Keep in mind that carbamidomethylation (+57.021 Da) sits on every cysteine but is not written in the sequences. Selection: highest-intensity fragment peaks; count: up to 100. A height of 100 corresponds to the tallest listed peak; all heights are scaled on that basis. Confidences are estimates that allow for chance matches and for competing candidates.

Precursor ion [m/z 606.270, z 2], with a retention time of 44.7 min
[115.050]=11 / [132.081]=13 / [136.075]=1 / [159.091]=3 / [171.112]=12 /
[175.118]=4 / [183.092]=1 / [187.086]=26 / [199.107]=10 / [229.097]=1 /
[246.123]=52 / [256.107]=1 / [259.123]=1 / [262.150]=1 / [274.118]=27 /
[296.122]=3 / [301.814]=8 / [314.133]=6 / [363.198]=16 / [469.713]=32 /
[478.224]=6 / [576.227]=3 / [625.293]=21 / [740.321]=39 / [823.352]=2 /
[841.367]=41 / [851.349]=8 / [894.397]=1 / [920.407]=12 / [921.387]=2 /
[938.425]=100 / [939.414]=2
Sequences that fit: {"SWPTDFDTSR": "99%"}
PTMs: none
Elemental formula: C53H74N14O19
Cleavages seen: 8 of 9
Source protein: NAD-dependent epimerase/dehydratase domain-containing protein (SMACR_09186, A0A8S8ZFX3)
Measured neutral mass: 1210.525 Da
Stretches of unproven order: S1-W2
Peak labels: 159.091: imm. W, 171.112: int PT-28, 175.118: y1, 199.107: int PT, 246.123: a2, 256.107: b2-18, 262.150: y2, 274.118: b2, 296.122: int PTD-18, 314.133: int PTD, 363.198: y3, 469.713: y8^2+, 478.224: y4, 576.227: int PTDFD, 625.293: y5, 740.321: y6, 823.352: y7-18, 841.367: y7, 920.407: y8-18, 921.387: y8-17, 938.425: y8

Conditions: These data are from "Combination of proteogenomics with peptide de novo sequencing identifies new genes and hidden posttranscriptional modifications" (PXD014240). Biological source: Sordaria macrospora. Proteogenomics study refining the genome annotation of the model fungus Sordaria macrospora by combining database searches, six-frame translation and de novo peptide sequencing. Wild-type mycelium was grown in different media (BMM, CM, SWG) and for different times (2 to 7 days) to cover developmental and physiological states, including detection of A-to-I RNA editing events. Sample details: strain: R19027 (wild type); genotype: wild type; genome: PRJNA391581; material: mycelium; time: 7 days; medium: BMM liquid medium; method: trypsin digestion, pH 8. Protease: trypsin.